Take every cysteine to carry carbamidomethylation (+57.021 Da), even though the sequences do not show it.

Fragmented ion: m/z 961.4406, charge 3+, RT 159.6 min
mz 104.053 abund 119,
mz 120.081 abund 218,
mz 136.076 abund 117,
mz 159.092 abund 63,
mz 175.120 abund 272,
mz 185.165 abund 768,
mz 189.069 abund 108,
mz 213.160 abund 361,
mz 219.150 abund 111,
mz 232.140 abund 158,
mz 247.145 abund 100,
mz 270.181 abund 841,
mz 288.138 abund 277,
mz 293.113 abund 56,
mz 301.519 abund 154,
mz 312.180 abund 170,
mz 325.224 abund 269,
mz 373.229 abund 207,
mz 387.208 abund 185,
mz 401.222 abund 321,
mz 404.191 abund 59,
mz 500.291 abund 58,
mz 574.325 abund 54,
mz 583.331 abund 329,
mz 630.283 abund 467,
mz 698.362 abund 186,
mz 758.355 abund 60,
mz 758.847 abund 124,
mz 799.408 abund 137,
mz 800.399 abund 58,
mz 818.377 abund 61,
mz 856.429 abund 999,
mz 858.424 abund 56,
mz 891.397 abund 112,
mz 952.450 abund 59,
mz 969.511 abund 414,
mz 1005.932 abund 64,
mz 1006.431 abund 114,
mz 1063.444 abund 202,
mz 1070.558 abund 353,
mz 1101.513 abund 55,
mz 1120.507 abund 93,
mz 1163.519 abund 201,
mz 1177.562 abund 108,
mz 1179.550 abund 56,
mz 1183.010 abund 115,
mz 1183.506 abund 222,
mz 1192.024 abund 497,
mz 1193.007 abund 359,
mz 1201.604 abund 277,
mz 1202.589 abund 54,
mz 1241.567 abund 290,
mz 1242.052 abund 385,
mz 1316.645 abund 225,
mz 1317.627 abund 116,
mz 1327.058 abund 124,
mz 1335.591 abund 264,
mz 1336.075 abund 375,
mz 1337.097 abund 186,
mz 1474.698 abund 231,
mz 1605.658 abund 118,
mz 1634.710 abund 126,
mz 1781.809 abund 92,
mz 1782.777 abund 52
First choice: IVGMVGSIDNDFCGTDMTIGTDSALHR, 99%
Modified residues: only the fixed ones
Calculated monoisotopic mass: 2881.3045 Da
Precursor error: -1.6 ppm
Share of listed intensity explained: 71%
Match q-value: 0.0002
Peak annotations: 175.120 -> y_1 | 312.180 -> y_2 | 583.331 -> y_5 | 698.362 -> y_6 | 799.408 -> y_7 | 856.429 -> y_8 | 969.511 -> y_9 | 1070.558 -> y_10 | 1201.604 -> y_11 | 1316.645 -> y_12 | 1474.698 -> y_14 | 1634.710 -> y_15 | 1781.809 -> y_16 | 891.397 -> y_16++ | 1005.932 -> y_18++ | 1063.444 -> y_19++ | 1163.519 -> y_21++ | 1192.024 -> y_22++ | 1241.567 -> y_23++ | 1335.591 -> y_25++ | 213.160 -> b_2 | 270.181 -> b_3 | 401.222 -> b_4 | 500.291 -> b_5 | 1101.513 -> b_11 | 1183.010 -> y_22-H2O++ | 1183.506 -> y_22-NH3++ | 1327.058 -> y_25-NH3++ | 185.165 -> a_2 | 373.229 -> a_4 | 189.069 -> GM internal | 288.138 -> VGM internal | 387.208 -> VGMV internal | 104.053 -> M immonium | 120.081 -> F immonium | 1006.431 -> y_18++ 13C

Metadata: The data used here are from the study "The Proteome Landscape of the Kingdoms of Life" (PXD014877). Sample conditions: organism: Gallus gallus; fraction: high-pH fraction 7. The protease used was trypsin. Tandem mass spectra were obtained on Q Exactive by means of HCD fragmentation.